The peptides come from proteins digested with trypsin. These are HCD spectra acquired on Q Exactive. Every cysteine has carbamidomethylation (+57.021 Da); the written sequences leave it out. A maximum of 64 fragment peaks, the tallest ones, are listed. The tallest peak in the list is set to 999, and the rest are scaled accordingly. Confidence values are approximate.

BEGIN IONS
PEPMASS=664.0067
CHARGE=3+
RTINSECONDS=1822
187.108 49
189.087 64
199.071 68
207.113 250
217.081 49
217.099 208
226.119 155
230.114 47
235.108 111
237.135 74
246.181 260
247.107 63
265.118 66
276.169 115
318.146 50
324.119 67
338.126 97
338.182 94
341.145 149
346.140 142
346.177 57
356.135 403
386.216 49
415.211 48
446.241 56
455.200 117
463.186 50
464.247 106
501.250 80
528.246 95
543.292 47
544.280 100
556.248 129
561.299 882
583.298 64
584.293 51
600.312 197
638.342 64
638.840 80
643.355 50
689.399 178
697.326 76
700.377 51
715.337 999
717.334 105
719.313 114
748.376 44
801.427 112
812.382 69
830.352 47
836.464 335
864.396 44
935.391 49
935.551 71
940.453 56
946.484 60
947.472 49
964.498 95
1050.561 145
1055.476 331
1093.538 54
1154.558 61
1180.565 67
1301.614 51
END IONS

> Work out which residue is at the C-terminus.
Arginine (R).

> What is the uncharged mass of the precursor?
1988.998 Da. Working: subtract the proton mass 1.00728 from the m/z, then multiply by 3.

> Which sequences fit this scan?
1) TQRVDDPQDVFKPTTSR: very strong, 99%

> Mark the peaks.
b6 at 715.34, y5 at 561.30, y7 at 836.46, b9 at 1055.48, b5 at 600.31, y6 at 689.40, internal PQ at 226.12, internal DPQ at 341.15, y9 at 1050.56, internal FK at 276.17, y4 at 464.25, y5-NH3 at 544.28, b9(2+) at 528.25, y11(2+)+i at 638.84, b6-H2O at 697.33, b7 at 812.38, y11(2+) at 638.34, internal TS at 189.09, b10 at 1154.56, y3-NH3 at 346.18, b8 at 940.45, y4-H2O at 446.24, b11 at 1301.61, b3 at 386.22, y5-H2O at 543.29, b2 at 230.11

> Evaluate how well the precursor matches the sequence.
The calculated m/z equals 664.0045; accordingly, the error equals +3.4 ppm.

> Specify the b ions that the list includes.
b2, b3, b5, b6, b7, b8, b9, b10 and b11.